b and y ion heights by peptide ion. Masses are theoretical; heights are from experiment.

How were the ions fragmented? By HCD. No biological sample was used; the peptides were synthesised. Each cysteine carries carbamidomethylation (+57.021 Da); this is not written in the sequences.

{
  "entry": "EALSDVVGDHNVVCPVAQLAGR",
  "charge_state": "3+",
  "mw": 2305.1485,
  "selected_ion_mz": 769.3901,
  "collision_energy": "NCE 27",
  "m_z": [201.087,232.140,303.178,314.171,401.203,406.243,416.262,486.258,516.230,544.320,569.262,615.357,618.796,668.331,710.878,714.426,748.346,768.391,796.902,811.478,846.436,895.970,953.484,971.509,997.000,1023.474,1053.542,1070.578,1089.060,1137.517,1169.646,1236.585,1283.689,1335.654,1495.685],
  "RelativeIntensity": [300,36,46,68,41,293,63,308,27,139,72,261,96,19,53,84,36,24,245,999,325,171,273,500,543,22,247,189,30,38,27,76,40,120,54],
  "ann": ["b2","y2","y3","b3","b4","y8(2+)","y4","y9(2+)","b5","y5","b11(2+)","y6","b12(2+)","b13(2+)","y13(2+)","y7","b14(2+)","y14(2+)","y15(2+)","y8","y16(2+)","y17(2+)","y18(2+)","y9","y19(2+)","b10","y20(2+)","y10","y21(2+)","b11","y11","b12","y12","b13","b14"]
}

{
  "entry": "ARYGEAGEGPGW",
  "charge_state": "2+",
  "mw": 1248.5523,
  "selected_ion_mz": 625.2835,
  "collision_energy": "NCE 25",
  "m_z": [205.097,228.146,262.119,359.171,391.209,416.193,417.691,446.201,448.230,494.728,523.239,545.235,577.273,648.310,673.294,705.331,802.337,834.374,891.396,1022.421,1045.470],
  "RelativeIntensity": [316,90,69,630,18,470,16,83,28,75,128,30,148,211,63,150,15,759,999,67,700],
  "ann": ["y1","b2","y2","y3","b3","y4","b8(2+)","b9(2+)","b4","b10(2+)","b11(2+)","y5","b5","b6","y7","b7","y8","b8","b9","y10","b11"]
}

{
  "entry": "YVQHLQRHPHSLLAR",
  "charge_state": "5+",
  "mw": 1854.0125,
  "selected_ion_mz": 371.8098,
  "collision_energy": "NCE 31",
  "m_z": [175.119,246.156,263.139,321.174,348.711,359.240,391.198,397.238,432.895,443.262,472.324,488.948,531.783,559.356,607.847,664.389,696.415,793.468],
  "RelativeIntensity": [889,999,37,27,163,996,29,249,31,33,271,389,85,553,196,263,114,110],
  "ann": ["y1","y2","b2","b5(2+)","y6(2+)","y3","b3","y7(2+)","b10(3+)","y11(3+)","y4","y12(3+)","b8(2+)","y5","y10(2+)","y11(2+)","y6","y7"]
}

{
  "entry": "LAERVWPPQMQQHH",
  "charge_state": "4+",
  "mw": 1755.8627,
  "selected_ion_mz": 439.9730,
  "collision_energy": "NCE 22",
  "m_z": [156.077,185.128,275.130,293.136,334.824,340.650,378.214,421.194,426.740,453.206,475.266,501.732,524.921,539.296,548.600,569.341,680.293,755.420,808.352,905.405],
  "RelativeIntensity": [273,179,87,61,145,67,176,120,264,368,33,975,391,189,999,148,401,349,70,209],
  "ann": ["y1","b2","y4(2+)","y2","y8(3+)","y5(2+)","b6(2+)","y3","b7(2+)","y7(2+)","b8(2+)","y8(2+)","y12(3+)","b9(2+)","y13(3+)","b5","y5","b6","y6","y7"]
}

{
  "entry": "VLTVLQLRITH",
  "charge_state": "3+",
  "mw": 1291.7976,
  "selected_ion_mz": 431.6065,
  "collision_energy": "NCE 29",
  "m_z": [156.077,213.160,257.124,314.207,320.200,370.208,384.230,413.276,440.772,490.306,526.310,540.830,597.372,639.394,767.452,880.536,979.605,1080.652],
  "RelativeIntensity": [512,362,126,100,4,34,103,5,752,330,128,999,218,257,406,604,50,11],
  "ann": ["y1","b2","y2","b3","y5(2+)","y3","y6(2+)","b4","y7(2+)","y8(2+)","y4","y9(2+)","y10(2+)","y5","y6","y7","y8","y9"]
}

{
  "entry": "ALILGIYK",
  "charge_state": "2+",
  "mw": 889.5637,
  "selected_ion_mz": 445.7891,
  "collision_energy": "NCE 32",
  "m_z": [147.113,185.128,297.186,298.213,310.176,353.729,410.271,411.297,423.260,468.318,480.282,593.366,706.450,744.465,819.534],
  "RelativeIntensity": [170,747,7,153,999,13,1,3,88,9,587,639,599,1,35],
  "ann": ["y1","b2","y5(2+)","b3","y2","y6(2+)","y7(2+)","b4","y3","b5","y4","y5","y6","b7","y7"]
}

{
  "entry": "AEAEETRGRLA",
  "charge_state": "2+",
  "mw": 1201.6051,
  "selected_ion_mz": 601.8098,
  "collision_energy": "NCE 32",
  "m_z": [201.087,203.139,272.124,337.209,401.167,401.730,416.262,466.251,500.744,501.770,557.286,566.291,673.410,787.358],
  "RelativeIntensity": [365,41,130,302,30,187,136,46,375,999,74,970,26,49],
  "ann": ["b2","y2","b3","y6(2+)","b4","y7(2+)","y4","y8(2+)","b9(2+)","y9(2+)","b10(2+)","y10(2+)","y6","b7"]
}

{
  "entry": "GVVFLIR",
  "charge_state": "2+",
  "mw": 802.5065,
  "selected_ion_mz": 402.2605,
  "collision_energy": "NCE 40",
  "m_z": [157.097,175.119,256.166,288.203,401.287,403.234,548.355,647.424],
  "RelativeIntensity": [266,999,51,106,254,64,534,370],
  "ann": ["b2","y1","b3","y2","y3","b4","y4","y5"]
}

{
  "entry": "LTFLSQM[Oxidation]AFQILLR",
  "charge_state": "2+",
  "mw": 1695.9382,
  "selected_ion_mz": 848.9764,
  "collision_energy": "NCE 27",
  "m_z": [175.119,215.139,288.203,362.207,401.287,475.292,514.371,562.324,568.318,611.834,642.430,668.376,690.382,741.911,789.498,792.434,837.417,860.535,908.455,1007.571,1055.523,1135.629,1183.582,1222.661,1296.666,1335.745,1482.814],
  "RelativeIntensity": [212,119,211,337,384,107,257,23,26,144,253,123,44,278,315,28,31,430,76,449,25,441,51,999,76,263,100],
  "ann": ["y1","b2","y2","b3","y3","b4","y4","b5","y9(2+)","y10(2+)","y5","y11(2+)","b6","y12(2+)","y6","y13(2+)","b7","y7","b8","y8","b9","y9","b10","y10","b11","y11","y12"]
}